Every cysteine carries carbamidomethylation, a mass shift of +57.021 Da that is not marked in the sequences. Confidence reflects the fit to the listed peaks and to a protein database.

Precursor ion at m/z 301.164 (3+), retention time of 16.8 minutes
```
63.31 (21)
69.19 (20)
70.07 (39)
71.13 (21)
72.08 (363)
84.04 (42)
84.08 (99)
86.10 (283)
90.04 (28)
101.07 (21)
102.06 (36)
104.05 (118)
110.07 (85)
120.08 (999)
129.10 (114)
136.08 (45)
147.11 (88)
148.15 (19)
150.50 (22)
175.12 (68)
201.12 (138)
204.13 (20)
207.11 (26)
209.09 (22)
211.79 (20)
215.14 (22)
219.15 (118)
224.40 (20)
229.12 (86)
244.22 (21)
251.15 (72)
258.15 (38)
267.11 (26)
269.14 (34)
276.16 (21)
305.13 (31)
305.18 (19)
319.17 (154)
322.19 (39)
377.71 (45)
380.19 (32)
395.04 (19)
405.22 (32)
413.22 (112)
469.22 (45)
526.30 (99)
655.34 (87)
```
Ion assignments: y1 = 147.11 | y2 = 276.16 | y3 = 413.22 | y3^2 = 207.11 | y4 = 526.30 | y5 = 655.34 | y6^2 = 377.71 | y1-H2O = 129.10 | y2-H2O = 258.15 | y5-H2O^2 = 319.17 | a2 = 219.15 | int. VE-CO = 201.12 | int. VE = 229.12 | int. LH = 251.15 | int. ELH = 380.19 | immonium V = 72.08 | immonium E-H2O = 84.04 | immonium K-NH3 = 84.08 | immonium L/I = 86.10 | immonium E = 102.06 | immonium H = 110.07 | immonium F = 120.08
Plausible peptides: {"FVELHEK": "very high, 98%"}
Modified residues: none
Monoisotopic mass: 900.4705 Da

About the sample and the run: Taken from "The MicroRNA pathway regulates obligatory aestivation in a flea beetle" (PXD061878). This one is from Psylliodes chrysocephalus. Sample conditions: material: whole body, adult females (pool of 4). The proteins had been digested by trypsin. Mass spectrometer Q Exactive, fragmentation HCD.